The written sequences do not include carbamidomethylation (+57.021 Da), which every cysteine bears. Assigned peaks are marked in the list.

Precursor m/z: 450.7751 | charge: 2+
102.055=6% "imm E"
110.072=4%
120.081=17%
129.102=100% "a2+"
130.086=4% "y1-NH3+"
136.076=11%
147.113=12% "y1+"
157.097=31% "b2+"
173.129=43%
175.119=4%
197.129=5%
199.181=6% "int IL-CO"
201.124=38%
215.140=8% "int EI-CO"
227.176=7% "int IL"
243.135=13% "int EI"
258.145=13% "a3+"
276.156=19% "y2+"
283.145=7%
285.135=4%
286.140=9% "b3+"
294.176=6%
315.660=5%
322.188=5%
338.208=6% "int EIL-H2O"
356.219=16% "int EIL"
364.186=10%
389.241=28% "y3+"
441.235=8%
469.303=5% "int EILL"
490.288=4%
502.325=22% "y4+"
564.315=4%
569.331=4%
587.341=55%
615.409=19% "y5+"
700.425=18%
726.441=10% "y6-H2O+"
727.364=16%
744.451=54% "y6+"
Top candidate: GVEILLEK
Conf.: near certain
Elemental formula: C41H73N9O13 | Calculated monoisotopic mass: 899.5328 Da | Share of listed intensity explained: 59% | Backbone bonds with an ion: 6 of 7 | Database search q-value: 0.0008 | Observed mass: 899.536 Da | Order not fixed by the main ion series: G1-V2

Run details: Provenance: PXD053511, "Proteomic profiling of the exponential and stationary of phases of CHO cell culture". Sample: Cricetulus griseus. Experimental condition: strain: CHO-K1GS (non-antibody producing); material: cell pellet; medium: CD FortiCHO with 4 mM L-glutamine; treatment: cycloheximide before harvest; dose: 100 µg/ml for 5 min; time: 96 h (exponential phase). The protease here was trypsin. Spectra from Orbitrap Eclipse, fragmentation method HCD.